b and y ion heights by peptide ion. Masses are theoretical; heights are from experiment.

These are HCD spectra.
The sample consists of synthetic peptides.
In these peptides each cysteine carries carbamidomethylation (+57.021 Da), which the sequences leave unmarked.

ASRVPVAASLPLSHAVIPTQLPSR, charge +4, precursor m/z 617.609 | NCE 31
159.076   0.02 "b2"
175.119   0.04 "y1"
180.106   0.05 "y3 2+"
256.153   0.12 "b5 2+"
262.151   0.02 "y2"
305.687   0.06 "b6 2+"
315.178   0.02 "b3"
341.206   0.15 "b7 2+"
351.201   0.01 "y6 2+"
359.204   0.43 "y3"
376.724   0.15 "b8 2+"
399.727   0.44 "y7 2+"
414.246   0.08 "b4"
420.240   0.16 "b9 2+"
456.269   0.02 "y8 2+"
472.288   0.20 "y4"
476.782   0.03 "b10 2+"
511.299   0.01 "b5"
600.346   0.27 "y5"
609.851   0.07 "y11 2+"
610.367   0.36 "b6"
653.367   0.06 "y12 2+"
681.404   0.28 "b7"
685.397   0.04 "y20 3+"
693.896   0.11 "b14 2+"
701.394   0.17 "y6"
709.909   0.01 "y13 2+"
718.420   0.33 "y21 3+"
729.415   0.49 "b15 2+"
752.441   0.15 "b8"
758.436   0.82 "y14 2+"
770.453   0.06 "y22 3+"
778.949   0.67 "b16 2+"
798.447   1.00 "y7"
799.464   0.41 "y23 3+"
814.978   0.05 "y15 2+"
835.491   0.28 "b17 2+"
839.473   0.35 "b9"
858.494   0.11 "y16 2+"
894.012   0.05 "y17 2+"
911.531   0.20 "y8"
929.531   0.06 "y18 2+"
934.541   0.02 "b19 2+"
952.557   0.18 "b10"
998.571   0.03 "b20 2+"
1010.599   0.15 "y9"
1081.636   0.15 "y10"
1218.695   0.03 "y11"
1249.726   0.03 "b13"
1305.727   0.02 "y12"
1515.864   0.01 "y14"

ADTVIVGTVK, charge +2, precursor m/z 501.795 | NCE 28
147.113   0.04 "y1"
187.071   0.15 "b2"
246.181   0.03 "y2"
288.119   0.19 "b3"
308.705   0.02 "y6 2+"
347.229   0.02 "y3"
358.239   0.02 "y7 2+"
387.187   0.07 "b4"
404.250   0.18 "y4"
408.763   0.03 "y8 2+"
500.271   0.03 "b5"
503.319   0.33 "y5"
616.403   1.00 "y6"
715.471   0.27 "y7"
816.519   0.24 "y8"
931.546   0.05 "y9"

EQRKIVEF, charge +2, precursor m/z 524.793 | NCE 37
166.086   1.00 "y1"
258.108   0.04 "b2"
271.656   0.01 "b4 2+"
295.129   0.12 "y2"
328.198   0.25 "b5 2+"
377.732   0.24 "b6 2+"
394.197   0.04 "y3"
414.210   0.25 "b3"
442.253   0.27 "b7 2+"
460.272   0.09 "y7 2+"
507.281   0.09 "y4"
542.305   0.82 "b4"
655.389   0.85 "b5"
754.457   0.78 "b6"
791.477   0.10 "y6"
883.500   0.29 "b7"
919.536   0.02 "y7"

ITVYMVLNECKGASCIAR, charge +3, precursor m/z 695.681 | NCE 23
175.119   0.03 "y1"
215.139   0.25 "b2"
314.207   0.04 "b3"
477.271   0.06 "b4"
511.747   0.03 "y9 2+"
576.268   0.04 "y10 2+"
606.303   0.06 "y5"
608.311   0.05 "b5"
633.290   0.18 "y11 2+"
676.341   0.04 "b11 2+"
677.340   0.18 "y6"
689.832   0.25 "y12 2+"
707.380   0.06 "b6"
734.361   0.09 "y7"
739.366   0.37 "y13 2+"
740.370   0.11 "b13 2+"
804.886   0.55 "y14 2+"
886.418   1.00 "y15 2+"
935.952   0.87 "y16 2+"
986.476   0.33 "y17 2+"